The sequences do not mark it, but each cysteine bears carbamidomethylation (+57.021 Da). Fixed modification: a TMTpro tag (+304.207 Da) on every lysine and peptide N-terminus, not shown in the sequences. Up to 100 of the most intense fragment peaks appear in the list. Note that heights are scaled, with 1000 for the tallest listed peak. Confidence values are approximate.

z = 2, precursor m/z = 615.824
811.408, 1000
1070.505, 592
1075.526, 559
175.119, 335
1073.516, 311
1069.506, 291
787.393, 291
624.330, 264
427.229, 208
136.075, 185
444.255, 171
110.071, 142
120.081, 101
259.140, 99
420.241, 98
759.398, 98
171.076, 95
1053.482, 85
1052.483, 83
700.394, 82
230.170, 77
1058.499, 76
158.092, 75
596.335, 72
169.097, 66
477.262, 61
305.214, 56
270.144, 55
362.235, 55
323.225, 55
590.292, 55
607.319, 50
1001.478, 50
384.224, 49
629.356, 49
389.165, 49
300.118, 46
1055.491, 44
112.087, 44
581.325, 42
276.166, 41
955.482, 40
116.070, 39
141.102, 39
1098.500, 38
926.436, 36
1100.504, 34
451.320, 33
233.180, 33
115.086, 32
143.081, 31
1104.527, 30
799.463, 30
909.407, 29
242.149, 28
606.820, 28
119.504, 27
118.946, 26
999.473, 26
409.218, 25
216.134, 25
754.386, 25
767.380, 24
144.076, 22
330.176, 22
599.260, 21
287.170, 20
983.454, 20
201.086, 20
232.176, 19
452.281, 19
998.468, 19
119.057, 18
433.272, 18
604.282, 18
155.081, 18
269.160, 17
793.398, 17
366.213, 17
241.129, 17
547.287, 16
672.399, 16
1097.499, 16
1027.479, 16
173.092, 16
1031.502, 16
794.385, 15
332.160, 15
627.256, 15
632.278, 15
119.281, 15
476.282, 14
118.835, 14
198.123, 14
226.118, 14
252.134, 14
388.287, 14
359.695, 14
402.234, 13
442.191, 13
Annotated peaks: 112.09 imm. R-NH3 | 120.08 imm. F | 136.08 imm. Y | 141.10 int PA-CO | 155.08 int AT-H2O | 158.09 y(1)-NH3 | 169.10 int PA | 173.09 int AT | 175.12 y(1) | 252.13 int PAT-H2O | 259.14 y(2)-NH3 | 270.14 int PAT | 276.17 y(2) | 305.21 tag ion | 330.18 y(3)-NH3 | 332.16 int YPA | 420.24 b(1) | 427.23 y(4)-NH3 | 444.26 y(4) | 477.26 b(2) | 590.29 y(5)-NH3 | 596.34 a(3) | 606.82 precursor-H2O²⁺ | 607.32 y(5) | 624.33 b(3) | 754.39 y(6) | 759.40 a(4) | 787.39 b(4) | 793.40 y(7)-H2O | 794.39 y(7)-NH3 | 811.41 y(7) | 955.48 b(6)
Candidate peptides:
#1 N[+0.9840]GFYPATR 99%
Modified residues: deamidation on N1
Chemical formula: C50[13C]7H84N12[15N]2O16
Share of listed intensity explained: 49%
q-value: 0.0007
Protein: Complement factor H (CFH, P08603)
Position in protein: 296-303
Protein's organism: Homo sapiens
Observed mass: 1229.633 Da
Order not shown by the fragments: P5-A6

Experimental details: Derived from Homo sapiens. The enzyme used for digestion was trypsin. Note that the data were acquired on Orbitrap Exploris 480 with HCD fragmentation.